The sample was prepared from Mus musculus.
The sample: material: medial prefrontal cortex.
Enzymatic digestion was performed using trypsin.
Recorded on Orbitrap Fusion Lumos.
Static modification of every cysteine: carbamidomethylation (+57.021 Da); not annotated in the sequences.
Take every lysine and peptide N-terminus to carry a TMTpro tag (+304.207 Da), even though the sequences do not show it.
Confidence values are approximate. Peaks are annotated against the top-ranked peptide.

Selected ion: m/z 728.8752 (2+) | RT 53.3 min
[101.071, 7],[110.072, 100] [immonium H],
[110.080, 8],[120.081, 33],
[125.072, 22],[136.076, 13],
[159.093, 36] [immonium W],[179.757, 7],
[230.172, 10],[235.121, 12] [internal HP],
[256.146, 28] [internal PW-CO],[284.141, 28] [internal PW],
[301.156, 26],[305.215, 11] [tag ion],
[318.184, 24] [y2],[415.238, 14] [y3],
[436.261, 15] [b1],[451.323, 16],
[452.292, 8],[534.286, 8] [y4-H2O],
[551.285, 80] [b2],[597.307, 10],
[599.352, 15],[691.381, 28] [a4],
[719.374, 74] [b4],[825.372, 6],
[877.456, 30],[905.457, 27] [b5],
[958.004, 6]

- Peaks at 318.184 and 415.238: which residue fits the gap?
  Observed 97.054, residue mass 97.053, matched to proline (P).

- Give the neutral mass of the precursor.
  1455.736 Da, calculated as (m/z − 1.00728) × 2.

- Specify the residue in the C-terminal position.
  Leucine or isoleucine (L/I).

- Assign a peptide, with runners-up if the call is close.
  MDPAWHPWL
Confidence: very strong, 99%
Runners-up: n/a